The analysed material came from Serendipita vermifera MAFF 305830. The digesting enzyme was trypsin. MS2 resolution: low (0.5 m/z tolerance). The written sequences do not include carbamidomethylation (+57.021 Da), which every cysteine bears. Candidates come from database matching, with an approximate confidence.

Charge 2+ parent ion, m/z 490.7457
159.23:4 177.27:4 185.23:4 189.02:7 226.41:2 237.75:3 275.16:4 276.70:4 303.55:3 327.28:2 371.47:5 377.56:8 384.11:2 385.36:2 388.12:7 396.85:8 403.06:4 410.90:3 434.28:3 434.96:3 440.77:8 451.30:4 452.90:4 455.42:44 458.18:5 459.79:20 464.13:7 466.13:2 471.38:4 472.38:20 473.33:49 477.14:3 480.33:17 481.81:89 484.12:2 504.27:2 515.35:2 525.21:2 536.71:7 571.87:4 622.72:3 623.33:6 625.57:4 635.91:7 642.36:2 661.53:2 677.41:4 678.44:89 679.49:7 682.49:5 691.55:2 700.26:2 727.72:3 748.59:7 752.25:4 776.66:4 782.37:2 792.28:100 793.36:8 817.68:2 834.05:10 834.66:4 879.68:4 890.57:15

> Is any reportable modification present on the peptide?
No modification to report.

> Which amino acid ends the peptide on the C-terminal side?
Lysine, K.

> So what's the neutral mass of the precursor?
M = (m/z − 1.00728) × 2 = 979.477 Da.

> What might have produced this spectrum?
TSNPTWFK [85%]

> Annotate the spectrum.
189.02 (b2) | 275.16 (a3) | 396.85 (y6++) | 480.33 (y3) | 481.81 (prec-H2O++) | 484.12 (b5-NH3) | 678.44 (y5) | 679.49 (y5 13C) | 792.28 (y6) | 793.36 (y6 13C) | 834.05 (b7)

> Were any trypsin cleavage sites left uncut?
No.

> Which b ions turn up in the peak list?
b2 and b7.

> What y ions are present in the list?
y3, y5 and y6.

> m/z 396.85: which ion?
The signal at m/z 396.85 corresponds to y6++, namely the last 6 residues (NPTWFK), charge 2+.